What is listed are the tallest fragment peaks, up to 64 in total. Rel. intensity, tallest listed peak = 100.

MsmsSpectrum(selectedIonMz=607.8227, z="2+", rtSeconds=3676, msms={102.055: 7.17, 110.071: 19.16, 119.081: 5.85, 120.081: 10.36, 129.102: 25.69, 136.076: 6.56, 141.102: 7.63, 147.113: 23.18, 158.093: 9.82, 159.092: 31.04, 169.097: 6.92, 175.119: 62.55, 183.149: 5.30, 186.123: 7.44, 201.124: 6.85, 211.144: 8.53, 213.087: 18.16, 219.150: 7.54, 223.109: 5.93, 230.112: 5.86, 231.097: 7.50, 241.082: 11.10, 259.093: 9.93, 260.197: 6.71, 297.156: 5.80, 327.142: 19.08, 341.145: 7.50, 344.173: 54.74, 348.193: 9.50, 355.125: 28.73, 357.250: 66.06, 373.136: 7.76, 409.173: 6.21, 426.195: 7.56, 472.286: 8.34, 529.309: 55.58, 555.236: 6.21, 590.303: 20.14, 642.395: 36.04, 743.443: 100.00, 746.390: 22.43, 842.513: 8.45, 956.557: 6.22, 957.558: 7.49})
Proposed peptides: {"EENVTLGPTVR": "high"}
Mass error: +0.5 ppm
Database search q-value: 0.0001
Measured neutral mass: 1213.631 Da
Stretches of unproven order: P8-V10
Peak annotations: {"a1": 102.055, "y1-NH3": 158.093, "y1": 175.119, "internal VT": 201.124, "a2": 231.097, "b2-H2O": 241.082, "b2": 259.093, "b3-H2O": 355.125, "b3": 373.136, "y4": 472.286, "y5": 529.309, "y6": 642.395, "y7": 743.443, "y8": 842.513, "y9": 956.557, "y9 iso1": 957.558}

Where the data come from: The proteins were cleaved with trypsin. These spectra were measured on Q Exactive.